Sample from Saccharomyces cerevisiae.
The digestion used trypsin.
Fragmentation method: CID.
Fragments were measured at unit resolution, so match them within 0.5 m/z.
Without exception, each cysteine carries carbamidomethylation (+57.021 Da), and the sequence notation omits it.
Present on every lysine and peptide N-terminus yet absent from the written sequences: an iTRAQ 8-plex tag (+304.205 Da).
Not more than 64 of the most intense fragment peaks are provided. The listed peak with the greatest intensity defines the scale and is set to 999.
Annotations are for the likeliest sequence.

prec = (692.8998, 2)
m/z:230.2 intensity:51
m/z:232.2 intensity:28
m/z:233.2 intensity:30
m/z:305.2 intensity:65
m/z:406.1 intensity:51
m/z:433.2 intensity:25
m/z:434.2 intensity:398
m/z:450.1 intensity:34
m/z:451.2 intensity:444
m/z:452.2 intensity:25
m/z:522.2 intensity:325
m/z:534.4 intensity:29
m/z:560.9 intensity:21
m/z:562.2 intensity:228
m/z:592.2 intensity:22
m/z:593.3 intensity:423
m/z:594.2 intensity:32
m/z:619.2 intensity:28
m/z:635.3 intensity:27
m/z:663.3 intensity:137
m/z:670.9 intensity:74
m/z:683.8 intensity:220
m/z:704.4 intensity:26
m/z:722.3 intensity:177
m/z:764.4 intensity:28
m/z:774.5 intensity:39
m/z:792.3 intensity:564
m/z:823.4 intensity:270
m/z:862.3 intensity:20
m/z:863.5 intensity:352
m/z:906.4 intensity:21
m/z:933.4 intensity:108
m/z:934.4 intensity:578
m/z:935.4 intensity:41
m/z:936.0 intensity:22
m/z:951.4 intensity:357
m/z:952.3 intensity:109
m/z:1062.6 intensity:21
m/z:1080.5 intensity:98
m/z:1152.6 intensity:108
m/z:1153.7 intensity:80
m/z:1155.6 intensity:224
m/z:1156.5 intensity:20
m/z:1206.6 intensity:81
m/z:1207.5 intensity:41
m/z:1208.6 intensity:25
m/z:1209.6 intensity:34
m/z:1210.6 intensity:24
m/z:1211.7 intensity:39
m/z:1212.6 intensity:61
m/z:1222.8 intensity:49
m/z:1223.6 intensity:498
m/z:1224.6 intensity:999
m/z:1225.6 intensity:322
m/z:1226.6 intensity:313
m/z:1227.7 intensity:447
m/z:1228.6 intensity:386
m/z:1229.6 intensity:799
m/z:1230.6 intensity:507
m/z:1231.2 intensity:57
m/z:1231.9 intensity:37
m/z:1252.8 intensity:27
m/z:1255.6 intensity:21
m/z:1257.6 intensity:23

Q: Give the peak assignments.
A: b6 at 934.4, b4 at 792.3, y1 at 451.2, y3 at 593.3, b1 at 434.2, y6 at 951.4, b5 at 863.5, y2 at 522.2, y5 at 823.4, b2 at 562.2, prec-H2O++ at 683.8, y4 at 722.3, b3 at 663.3, y6 isotope at 952.3, y6-H2O at 933.4, a1 at 406.1, b6 isotope at 935.4, y3 isotope at 594.2, a2 at 534.4, a4 at 764.4, a3 at 635.3, y4-H2O at 704.4, y1 isotope at 452.2, y1-H2O at 433.2

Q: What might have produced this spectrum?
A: EQTEAAK - very high, 99%

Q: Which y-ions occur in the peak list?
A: y1, y2, y3, y4, y5 and y6.